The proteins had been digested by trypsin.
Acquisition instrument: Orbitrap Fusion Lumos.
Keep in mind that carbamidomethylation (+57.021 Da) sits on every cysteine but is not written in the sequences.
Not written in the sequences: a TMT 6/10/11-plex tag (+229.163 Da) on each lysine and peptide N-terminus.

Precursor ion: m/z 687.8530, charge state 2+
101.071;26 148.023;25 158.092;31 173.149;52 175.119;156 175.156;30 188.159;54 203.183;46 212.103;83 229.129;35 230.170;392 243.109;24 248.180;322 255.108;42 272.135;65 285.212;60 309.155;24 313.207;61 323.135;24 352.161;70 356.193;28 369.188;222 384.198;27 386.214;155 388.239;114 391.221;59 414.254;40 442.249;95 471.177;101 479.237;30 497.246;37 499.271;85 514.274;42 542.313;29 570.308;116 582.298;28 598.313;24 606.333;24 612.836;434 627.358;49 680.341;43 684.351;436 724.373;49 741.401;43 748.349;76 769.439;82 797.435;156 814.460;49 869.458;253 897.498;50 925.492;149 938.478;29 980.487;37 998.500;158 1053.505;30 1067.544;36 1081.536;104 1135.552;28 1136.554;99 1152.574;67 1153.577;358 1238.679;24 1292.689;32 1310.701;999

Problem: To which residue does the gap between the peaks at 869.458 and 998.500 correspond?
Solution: Between the peaks lies a gap of 129.042, matching glutamate (E), for which the residue mass is 129.043.

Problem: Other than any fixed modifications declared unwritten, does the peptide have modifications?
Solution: Yes, this peptide carries oxidation on M1.

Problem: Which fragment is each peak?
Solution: 101.071 imm. Q, 158.092 y(1)-NH3, 175.119 y(1), 230.170 intact tag, 243.109 int(GAN), 272.135 y(2)-NH3, 356.193 int(NIQ), 369.188 y(3)-NH3, 386.214 y(3), 442.249 b(2)-CH4SO, 497.246 y(4)-NH3, 499.271 b(3)-CH4SO, 514.274 y(4), 570.308 b(4)-CH4SO, 627.358 y(5), 684.351 b(5)-CH4SO, 724.373 y(6)-NH3, 741.401 y(6), 748.349 b(5), 797.435 b(6)-CH4SO, 869.458 y(8), 925.492 b(7)-CH4SO, 980.487 y(9)-H2O, 998.500 y(9)

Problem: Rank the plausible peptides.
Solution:
#1 M[Oxidation]EGANIQPNR (0.99)

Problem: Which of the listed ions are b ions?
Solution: b5.

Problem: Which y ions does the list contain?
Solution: y1, y3, y4, y5, y6, y8 and y9.

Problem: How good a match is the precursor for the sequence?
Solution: The error is -0.7 ppm relative to the theoretical m/z of 687.8535.